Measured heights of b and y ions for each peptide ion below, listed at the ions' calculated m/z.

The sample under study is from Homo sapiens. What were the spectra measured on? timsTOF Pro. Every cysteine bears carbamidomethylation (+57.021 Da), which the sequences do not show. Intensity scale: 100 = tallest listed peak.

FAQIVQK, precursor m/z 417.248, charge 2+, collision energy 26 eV
* (275.171, 55) (y2)
* (347.171, 100) (b3)
* (374.240, 52) (y3)
* (487.324, 33) (y4)
* (615.382, 81) (y5)
* (686.420, 88) (y6)

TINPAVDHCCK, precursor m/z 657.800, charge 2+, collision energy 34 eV
* (307.143, 71) (y2)
* (329.182, 47) (b3)
* (604.233, 100) (y4)
* (719.260, 75) (y5)
* (818.328, 48) (y6)
* (889.365, 83) (y7)
* (986.418, 62) (y8)
* (1100.461, 57) (y9)

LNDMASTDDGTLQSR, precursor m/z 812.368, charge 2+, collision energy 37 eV
* (343.161, 79) (b3)
* (390.210, 99) (y3)
* (474.202, 31) (b4)
* (503.294, 71) (y4)
* (545.239, 75) (b5)
* (661.363, 84) (y6)
* (733.319, 52) (b7)
* (776.390, 46) (y7)
* (891.417, 43) (y8)
* (963.372, 48) (b9)
* (992.464, 76) (y9)
* (1079.496, 57) (y10)
* (1150.533, 70) (y11)
* (1234.526, 75) (b12)
* (1281.574, 100) (y12)
* (1396.601, 34) (y13)

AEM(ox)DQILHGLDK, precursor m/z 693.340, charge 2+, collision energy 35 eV
* (432.245, 94) (y4)
* (463.149, 40) (b4)
* (569.304, 100) (y5)
* (591.208, 56) (b5)
* (682.388, 74) (y6)
* (795.472, 73) (y7)
* (1038.558, 53) (y9)
* (1124.541, 94) (b10)
* (1185.593, 35) (y10)
* (1239.567, 44) (b11)

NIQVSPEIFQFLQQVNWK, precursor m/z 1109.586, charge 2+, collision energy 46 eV
* (228.134, 56) (b2)
* (356.193, 34) (b3)
* (447.235, 83) (y3)
* (455.261, 68) (b4)
* (542.293, 100) (b5)
* (546.303, 53) (y4)
* (674.362, 57) (y5)
* (802.421, 32) (y6)
* (881.473, 20) (b8)
* (915.505, 30) (y7)
* (1028.541, 43) (b9)
* (1062.573, 52) (y8)
* (1156.600, 7) (b10)
* (1190.632, 90) (y9)
* (1337.700, 30) (y10)

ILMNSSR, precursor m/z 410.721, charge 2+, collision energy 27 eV
* (227.175, 40) (b2)
* (262.151, 40) (y2)
* (349.183, 34) (y3)
* (463.226, 36) (y4)
* (594.266, 100) (y5)
* (707.350, 69) (y6)

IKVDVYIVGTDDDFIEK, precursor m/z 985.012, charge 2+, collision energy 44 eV
* (242.186, 15) (b2)
* (341.255, 46) (b3)
* (536.308, 51) (y4)
* (555.350, 54) (b5)
* (651.335, 85) (y5)
* (718.413, 35) (b6)
* (766.362, 24) (y6)
* (831.497, 100) (b7)
* (881.389, 51) (y7)
* (930.566, 48) (b8)
* (982.436, 40) (y8)
* (987.587, 48) (b9)
* (1039.458, 40) (y9)
* (1088.635, 35) (b10)
* (1138.526, 62) (y10)
* (1251.610, 24) (y11)
* (1414.674, 78) (y12)

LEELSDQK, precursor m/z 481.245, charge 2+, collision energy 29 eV
* (275.171, 63) (y2)
* (390.198, 70) (y3)
* (477.230, 100) (y4)
* (590.314, 68) (y5)
* (719.357, 34) (y6)
* (848.400, 42) (y7)

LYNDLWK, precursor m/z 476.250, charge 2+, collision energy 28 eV
* (333.192, 78) (y2)
* (506.225, 35) (b4)
* (561.303, 70) (y4)
* (675.346, 100) (y5)
* (838.409, 56) (y6)

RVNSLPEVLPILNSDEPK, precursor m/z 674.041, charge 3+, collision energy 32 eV
* (506.769, 100) (y9++)
* (563.311, 35) (y10++)
* (570.336, 22) (b5)
* (689.310, 49) (y6)
* (725.893, 20) (y13++)
* (796.431, 49) (b7)
* (802.394, 14) (y7)
* (895.500, 26) (b8)
* (1012.531, 45) (y9)

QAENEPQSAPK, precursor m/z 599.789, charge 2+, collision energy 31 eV
* (402.235, 55) (y4)
* (627.346, 99) (y6)
* (756.389, 84) (y7)
* (870.432, 49) (y8)
* (884.374, 73) (b8)
* (999.474, 100) (y9)
* (1070.511, 30) (y10)